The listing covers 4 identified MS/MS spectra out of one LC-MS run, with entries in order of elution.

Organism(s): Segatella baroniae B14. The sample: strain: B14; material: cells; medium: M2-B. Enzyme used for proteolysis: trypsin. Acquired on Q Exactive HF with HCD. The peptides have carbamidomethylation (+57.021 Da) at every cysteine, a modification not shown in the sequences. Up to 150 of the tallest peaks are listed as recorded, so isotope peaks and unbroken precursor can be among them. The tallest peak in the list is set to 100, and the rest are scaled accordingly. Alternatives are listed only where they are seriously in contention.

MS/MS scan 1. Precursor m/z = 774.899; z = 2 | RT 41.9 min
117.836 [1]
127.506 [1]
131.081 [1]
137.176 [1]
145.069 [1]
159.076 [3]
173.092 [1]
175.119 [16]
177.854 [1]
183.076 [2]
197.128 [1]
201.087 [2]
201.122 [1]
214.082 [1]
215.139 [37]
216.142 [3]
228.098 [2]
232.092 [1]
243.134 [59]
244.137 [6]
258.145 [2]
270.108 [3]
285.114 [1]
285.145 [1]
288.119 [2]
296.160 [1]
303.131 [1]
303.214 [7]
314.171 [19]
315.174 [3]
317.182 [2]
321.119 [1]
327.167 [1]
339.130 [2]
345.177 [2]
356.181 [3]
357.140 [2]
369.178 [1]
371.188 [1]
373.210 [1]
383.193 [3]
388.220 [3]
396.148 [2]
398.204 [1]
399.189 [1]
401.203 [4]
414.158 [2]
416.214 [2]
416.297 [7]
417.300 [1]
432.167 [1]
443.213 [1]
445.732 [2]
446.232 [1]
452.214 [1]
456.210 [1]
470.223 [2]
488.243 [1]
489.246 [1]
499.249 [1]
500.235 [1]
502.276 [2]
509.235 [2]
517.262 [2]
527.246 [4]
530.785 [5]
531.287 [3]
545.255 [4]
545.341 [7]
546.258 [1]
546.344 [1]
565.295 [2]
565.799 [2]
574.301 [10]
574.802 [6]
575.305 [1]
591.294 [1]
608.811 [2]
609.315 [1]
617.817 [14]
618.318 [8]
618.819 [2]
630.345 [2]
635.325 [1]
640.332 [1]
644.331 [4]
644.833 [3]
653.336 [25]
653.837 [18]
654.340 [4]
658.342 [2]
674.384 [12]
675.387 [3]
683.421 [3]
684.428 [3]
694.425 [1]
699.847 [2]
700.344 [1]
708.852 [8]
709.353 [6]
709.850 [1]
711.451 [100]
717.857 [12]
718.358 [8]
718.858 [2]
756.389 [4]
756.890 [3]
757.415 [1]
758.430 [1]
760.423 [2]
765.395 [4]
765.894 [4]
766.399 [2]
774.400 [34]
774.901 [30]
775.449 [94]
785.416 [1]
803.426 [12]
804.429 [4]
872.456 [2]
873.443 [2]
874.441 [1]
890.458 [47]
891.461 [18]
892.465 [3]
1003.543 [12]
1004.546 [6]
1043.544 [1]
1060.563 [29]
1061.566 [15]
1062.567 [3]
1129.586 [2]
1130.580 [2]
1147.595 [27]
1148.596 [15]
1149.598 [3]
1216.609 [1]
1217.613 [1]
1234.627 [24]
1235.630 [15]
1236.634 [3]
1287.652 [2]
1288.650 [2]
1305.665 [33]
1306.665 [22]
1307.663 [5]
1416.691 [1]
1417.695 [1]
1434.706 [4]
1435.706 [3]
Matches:
* IEASSGLSEEEIKR isolated at M+1	0.99
Backbone bonds with an ion: 13 of 13 | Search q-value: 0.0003
Marked peaks:
131.08	internal AS-CO
159.08	internal AS
173.09	internal EA-CO
175.12	y1+
183.08	internal EA-H2O
201.09	internal EA
201.12	internal LS
214.08	internal SSG-H2O
215.14	a2+
216.14	a2+ 13C
232.09	internal SSG
243.13	b2+
244.14	b2+ 13C
258.15	internal SGL
270.11	internal EAS-H2O
288.12	internal EAS
296.16	b3-H2O+
303.13	internal ASSG
303.21	y2+
314.17	b3+
315.17	b3+ 13C
345.18	internal SSGL
373.21	a4+
383.19	b4-H2O+
401.20	b4+
416.30	y3+
417.30	y3+ 13C
445.73	y7++
446.23	y7++ 13C
470.22	b5-H2O+
502.28	y8++
517.26	a6+
527.25	b6-H2O+
530.79	y9++
531.29	y9++ 13C
545.26	b6+
545.34	y4+
546.26	b6+ 13C
546.34	y4+ 13C
565.30	y10-H2O++
565.80	y10-H2O++ 13C
574.30	y10++
574.80	y10++ 13C
575.31	y10++ 13C2
608.81	y11-H2O++
609.32	y11-H2O++ 13C
617.82	y11++
618.32	y11++ 13C
618.82	y11++ 13C2
630.35	a7+
640.33	b7-H2O+
644.33	y12-H2O++
644.83	y12-H2O++ 13C
653.34	y12++
653.84	y12++ 13C
654.34	y12++ 13C2
658.34	b7+
674.38	y5+
675.39	y5+ 13C
708.85	y13-H2O++
709.35	y13-H2O++ 13C
709.85	y13-H2O++ 13C2
717.86	y13++
718.36	y13++ 13C
718.86	y13++ 13C2
765.40	parent-H2O++
765.89	parent-H2O++ 13C
766.40	parent-H2O++ 13C2
774.40	parent++
774.90	parent++ 13C
785.42	y6-H2O+
803.43	y6+
804.43	y6+ 13C
890.46	y7+
891.46	y7+ 13C
892.47	y7+ 13C2
1003.54	y8+
1004.55	y8+ 13C
1043.54	y9-NH3+
1060.56	y9+
1061.57	y9+ 13C
1062.57	y9+ 13C2
1129.59	y10-H2O+
1130.58	y10-H2O+ 13C
1147.60	y10+
1148.60	y10+ 13C
1149.60	y10+ 13C2
1216.61	y11-H2O+
1217.61	y11-H2O+ 13C
1234.63	y11+
1235.63	y11+ 13C
1236.63	y11+ 13C2
1287.65	y12-H2O+
1288.65	y12-H2O+ 13C
1305.67	y12+
1306.67	y12+ 13C
1307.66	y12+ 13C2
1416.69	y13-H2O+
1417.70	y13-H2O+ 13C
1434.71	y13+
1435.71	y13+ 13C

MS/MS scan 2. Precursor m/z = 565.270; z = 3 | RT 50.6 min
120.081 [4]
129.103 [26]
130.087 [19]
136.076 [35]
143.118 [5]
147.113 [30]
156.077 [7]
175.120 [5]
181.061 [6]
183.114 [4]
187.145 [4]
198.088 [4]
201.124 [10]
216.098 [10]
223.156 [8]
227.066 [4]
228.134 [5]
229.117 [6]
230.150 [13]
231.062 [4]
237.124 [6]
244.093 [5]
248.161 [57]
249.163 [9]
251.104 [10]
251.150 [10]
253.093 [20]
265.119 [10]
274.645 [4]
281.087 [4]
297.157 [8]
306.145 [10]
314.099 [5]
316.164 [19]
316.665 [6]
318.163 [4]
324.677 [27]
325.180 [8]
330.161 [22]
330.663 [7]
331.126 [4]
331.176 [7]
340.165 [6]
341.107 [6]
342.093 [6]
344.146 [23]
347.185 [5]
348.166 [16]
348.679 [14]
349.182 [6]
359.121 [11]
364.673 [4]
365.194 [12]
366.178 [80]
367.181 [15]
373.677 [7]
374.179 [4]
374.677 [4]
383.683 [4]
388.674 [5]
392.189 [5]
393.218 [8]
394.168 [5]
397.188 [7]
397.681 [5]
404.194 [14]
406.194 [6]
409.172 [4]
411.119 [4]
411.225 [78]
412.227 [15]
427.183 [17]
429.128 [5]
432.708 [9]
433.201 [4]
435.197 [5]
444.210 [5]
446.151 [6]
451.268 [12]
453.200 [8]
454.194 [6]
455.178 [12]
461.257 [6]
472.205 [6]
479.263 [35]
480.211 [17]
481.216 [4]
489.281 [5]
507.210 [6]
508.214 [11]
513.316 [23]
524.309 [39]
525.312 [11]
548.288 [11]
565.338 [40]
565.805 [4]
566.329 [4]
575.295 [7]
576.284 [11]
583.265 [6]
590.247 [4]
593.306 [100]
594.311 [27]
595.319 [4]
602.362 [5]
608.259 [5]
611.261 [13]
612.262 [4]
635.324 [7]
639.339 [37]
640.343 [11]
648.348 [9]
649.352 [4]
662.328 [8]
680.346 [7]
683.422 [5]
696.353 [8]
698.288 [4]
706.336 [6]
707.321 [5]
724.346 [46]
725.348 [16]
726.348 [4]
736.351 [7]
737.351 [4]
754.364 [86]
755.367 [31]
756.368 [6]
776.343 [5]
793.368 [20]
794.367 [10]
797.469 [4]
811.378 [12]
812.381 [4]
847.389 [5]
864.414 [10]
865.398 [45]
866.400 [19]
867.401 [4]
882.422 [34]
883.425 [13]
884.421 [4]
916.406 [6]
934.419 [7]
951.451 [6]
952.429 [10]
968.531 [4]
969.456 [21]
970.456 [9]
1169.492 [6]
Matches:
* LDHINMSQDDIYTK isolated at M+1	0.99
Backbone bonds with an ion: 12 of 13 | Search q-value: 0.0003
Marked peaks:
129.10	y1-H2O+
130.09	y1-NH3+
136.08	Imm-Y
147.11	y1+
198.09	internal SQ-H2O
201.12	a2+
216.10	internal SQ
223.16	internal HI-CO
228.13	internal IN
229.12	b2+
230.15	y2-H2O+
231.06	internal DD
237.12	internal YT-CO
244.09	internal QD
248.16	y2+
249.16	y2+ 13C
251.15	internal HI
253.09	internal DH
265.12	internal YT
297.16	b5++
331.13	internal SQD
344.15	internal DDI
348.17	b3-H2O+
359.12	internal QDD
365.19	internal HIN
366.18	b3+
367.18	b3+ 13C
393.22	y3-H2O+
397.19	b7-H2O++
397.68	b7-NH3++
406.19	b7++
411.23	y3+
412.23	y3+ 13C
432.71	y7-H2O++
433.20	y7-NH3++
446.15	internal SQDD
451.27	a4+
461.26	b4-H2O+
472.21	internal QDDI
479.26	b4+
507.21	internal DDIY
508.21	internal DDIY 13C
524.31	y4+
525.31	y4+ 13C
575.30	b5-H2O+
576.28	b5-NH3+
593.31	b5+
594.31	b5+ 13C
595.32	b5+ 13C2
639.34	y5+
640.34	y5+ 13C
696.35	a6+
706.34	b6-H2O+
707.32	b6-NH3+
724.35	b6+
725.35	b6+ 13C
726.35	b6+ 13C2
736.35	y6-H2O+
737.35	y6-H2O+ 13C
754.36	y6+
755.37	y6+ 13C
756.37	y6+ 13C2
793.37	b7-H2O+
794.37	b7-H2O+ 13C
811.38	b7+
812.38	b7+ 13C
864.41	y7-H2O+
865.40	y7-NH3+
866.40	y7-NH3+ 13C
867.40	y7-NH3+ 13C2
882.42	y7+
883.43	y7+ 13C
884.42	y7+ 13C2
951.45	y8-H2O+
952.43	y8-NH3+
969.46	y8+
970.46	y8+ 13C
1169.49	b10+

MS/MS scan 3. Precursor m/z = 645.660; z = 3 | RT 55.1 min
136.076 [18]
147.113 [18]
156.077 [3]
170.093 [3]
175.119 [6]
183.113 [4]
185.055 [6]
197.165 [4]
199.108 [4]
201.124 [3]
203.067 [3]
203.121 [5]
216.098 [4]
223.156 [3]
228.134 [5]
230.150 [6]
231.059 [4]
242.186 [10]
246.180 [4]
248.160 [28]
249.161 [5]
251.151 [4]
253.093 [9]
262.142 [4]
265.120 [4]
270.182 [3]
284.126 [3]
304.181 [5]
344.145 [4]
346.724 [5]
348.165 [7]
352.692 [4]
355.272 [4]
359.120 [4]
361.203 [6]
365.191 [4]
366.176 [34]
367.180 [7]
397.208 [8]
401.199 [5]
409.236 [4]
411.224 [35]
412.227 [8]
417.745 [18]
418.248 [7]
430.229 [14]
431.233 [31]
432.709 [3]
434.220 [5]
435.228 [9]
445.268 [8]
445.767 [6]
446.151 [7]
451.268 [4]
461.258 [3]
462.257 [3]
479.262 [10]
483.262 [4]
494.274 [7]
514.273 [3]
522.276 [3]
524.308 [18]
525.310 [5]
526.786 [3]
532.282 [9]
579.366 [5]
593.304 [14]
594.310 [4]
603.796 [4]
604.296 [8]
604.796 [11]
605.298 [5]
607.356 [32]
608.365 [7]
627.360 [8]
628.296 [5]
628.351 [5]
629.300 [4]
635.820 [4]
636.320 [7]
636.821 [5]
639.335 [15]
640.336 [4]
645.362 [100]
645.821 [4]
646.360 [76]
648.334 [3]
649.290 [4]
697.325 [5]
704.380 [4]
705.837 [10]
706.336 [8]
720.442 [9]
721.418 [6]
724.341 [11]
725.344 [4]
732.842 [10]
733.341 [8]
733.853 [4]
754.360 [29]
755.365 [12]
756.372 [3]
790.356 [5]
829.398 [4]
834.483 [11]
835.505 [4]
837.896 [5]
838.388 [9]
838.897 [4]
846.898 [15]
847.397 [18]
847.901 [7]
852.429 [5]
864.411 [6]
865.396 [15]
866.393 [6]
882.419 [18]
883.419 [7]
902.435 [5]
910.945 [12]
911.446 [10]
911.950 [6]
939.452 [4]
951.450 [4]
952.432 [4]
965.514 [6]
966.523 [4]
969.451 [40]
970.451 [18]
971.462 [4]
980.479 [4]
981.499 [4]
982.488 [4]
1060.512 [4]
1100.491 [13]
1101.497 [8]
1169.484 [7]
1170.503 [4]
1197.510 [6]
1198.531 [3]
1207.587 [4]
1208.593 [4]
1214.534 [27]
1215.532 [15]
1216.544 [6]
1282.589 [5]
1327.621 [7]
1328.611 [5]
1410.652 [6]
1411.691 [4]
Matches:
* LKLDHINMSQDDIYTK isolated at M+1	0.99
Backbone bonds with an ion: 15 of 15 | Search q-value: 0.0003
Marked peaks:
136.08	Imm-Y
147.11	y1+
203.07	internal DD-CO
216.10	internal SQ
223.16	internal HI-CO
228.13	internal IN
230.15	y2-H2O+
231.06	internal DD
242.19	b2+
248.16	y2+
251.15	internal HI
253.09	internal DH
265.12	internal YT
304.18	b5++
344.15	internal DDI
355.27	b3+
359.12	internal QDD
365.19	internal HIN
366.18	internal LDH
367.18	internal LDH 13C
409.24	b7-NH3++
411.22	y3+
412.23	y3+ 13C
417.75	b7++
418.25	b7++ 13C
432.71	y7-H2O++
446.15	internal SQDD
479.26	internal LDHI
483.26	b8++
494.27	internal KLDH
524.31	y4+
525.31	y4+ 13C
526.79	b9++
607.36	b5+
639.34	y5+
640.34	y5+ 13C
697.33	b12-NH3++
705.84	b12++
706.34	b12++ 13C
720.44	b6+
732.84	y12++
733.34	y12++ 13C
754.36	y6+
755.37	y6+ 13C
756.37	y6+ 13C2
790.36	y13++
834.48	b7+
837.90	y14-H2O++
838.39	y14-NH3++
846.90	y14++
847.40	y14++ 13C
847.90	y14++ 13C2
864.41	y7-H2O+
865.40	y7-NH3+
866.39	y7-NH3+ 13C
882.42	y7+
883.42	y7+ 13C
902.44	y15-NH3++
910.95	y15++
911.45	y15++ 13C
911.95	y15++ 13C2
952.43	y8-NH3+
965.51	b8+
966.52	b8+ 13C
969.45	y8+
970.45	y8+ 13C
971.46	y8+ 13C2
1100.49	y9+
1101.50	y9+ 13C
1197.51	y10-NH3+
1214.53	y10+
1215.53	y10+ 13C
1216.54	y10+ 13C2
1327.62	y11+

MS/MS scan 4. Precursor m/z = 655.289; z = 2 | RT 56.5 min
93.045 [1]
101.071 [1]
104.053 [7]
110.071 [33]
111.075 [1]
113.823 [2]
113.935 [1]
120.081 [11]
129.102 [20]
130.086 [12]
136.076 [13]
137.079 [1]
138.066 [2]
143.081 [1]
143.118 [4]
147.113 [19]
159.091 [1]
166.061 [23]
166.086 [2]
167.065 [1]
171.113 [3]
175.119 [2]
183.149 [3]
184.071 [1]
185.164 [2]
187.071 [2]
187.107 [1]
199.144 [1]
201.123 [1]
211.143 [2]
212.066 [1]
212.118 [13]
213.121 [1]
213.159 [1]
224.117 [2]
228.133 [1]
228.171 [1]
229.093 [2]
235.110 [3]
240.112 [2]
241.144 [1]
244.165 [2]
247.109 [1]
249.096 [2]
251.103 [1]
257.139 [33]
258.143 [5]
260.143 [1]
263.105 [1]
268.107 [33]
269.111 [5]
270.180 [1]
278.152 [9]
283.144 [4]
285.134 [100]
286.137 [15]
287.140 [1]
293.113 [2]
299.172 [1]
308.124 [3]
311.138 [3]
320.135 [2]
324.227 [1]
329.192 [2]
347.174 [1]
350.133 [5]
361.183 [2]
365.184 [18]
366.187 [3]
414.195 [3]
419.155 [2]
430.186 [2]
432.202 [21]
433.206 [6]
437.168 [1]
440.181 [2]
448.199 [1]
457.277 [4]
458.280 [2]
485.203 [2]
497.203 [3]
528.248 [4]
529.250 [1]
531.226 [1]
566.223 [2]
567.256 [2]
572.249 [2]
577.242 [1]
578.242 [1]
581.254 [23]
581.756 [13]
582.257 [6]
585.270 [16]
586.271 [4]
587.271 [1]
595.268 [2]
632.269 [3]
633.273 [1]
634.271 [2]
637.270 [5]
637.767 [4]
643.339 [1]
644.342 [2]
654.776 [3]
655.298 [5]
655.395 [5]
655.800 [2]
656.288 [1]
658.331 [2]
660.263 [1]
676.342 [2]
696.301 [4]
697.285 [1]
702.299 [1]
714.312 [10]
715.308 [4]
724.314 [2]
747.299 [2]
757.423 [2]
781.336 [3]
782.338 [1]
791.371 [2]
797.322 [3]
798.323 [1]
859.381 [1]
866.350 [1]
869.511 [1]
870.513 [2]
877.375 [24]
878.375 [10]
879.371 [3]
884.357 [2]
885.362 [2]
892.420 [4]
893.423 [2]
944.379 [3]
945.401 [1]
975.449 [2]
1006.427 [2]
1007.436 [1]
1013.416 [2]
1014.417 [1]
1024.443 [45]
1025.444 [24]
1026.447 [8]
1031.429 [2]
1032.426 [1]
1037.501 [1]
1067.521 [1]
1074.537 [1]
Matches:
* FHFYEGYSMK isolated at M+1	0.99
Backbone bonds with an ion: 9 of 9 | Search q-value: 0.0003
Marked peaks:
104.05	Imm-M
110.07	Imm-H
111.08	Imm-H 13C
120.08	Imm-F
129.10	y1-H2O+
130.09	y1-NH3+
136.08	Imm-Y
137.08	Imm-Y 13C
147.11	y1+
187.07	internal EG
251.10	internal YS
257.14	a2+
258.14	a2+ 13C
260.14	y2-H2O+
278.15	y2+
283.14	internal FY-CO
285.13	b2+
286.14	b2+ 13C
287.14	b2+ 13C2
293.11	internal YE
308.12	internal GYS
311.14	internal FY
347.17	y3-H2O+
350.13	internal YEG
365.18	y3+
366.19	y3+ 13C
414.20	b3-H2O+
430.19	y7-H2O++
432.20	b3+
433.21	b3+ 13C
437.17	internal EGYS
440.18	internal FYE
448.20	internal HFY
497.20	internal FYEG
528.25	y4+
529.25	y4+ 13C
567.26	y5-H2O+
572.25	y9-H2O++
577.24	internal HFYE
578.24	internal HFYE 13C
581.25	y9++
581.76	y9++ 13C
582.26	y9++ 13C2
585.27	y5+
586.27	y5+ 13C
587.27	y5+ 13C2
595.27	b4+
696.30	y6-H2O+
697.29	y6-NH3+
714.31	y6+
724.31	b5+
781.34	b6+
782.34	b6+ 13C
877.38	y7+
878.38	y7+ 13C
879.37	y7+ 13C2
1006.43	y8-H2O+
1007.44	y8-H2O+ 13C
1013.42	b8-H2O+
1014.42	b8-H2O+ 13C
1024.44	y8+
1025.44	y8+ 13C
1026.45	y8+ 13C2
1031.43	b8+
1032.43	b8+ 13C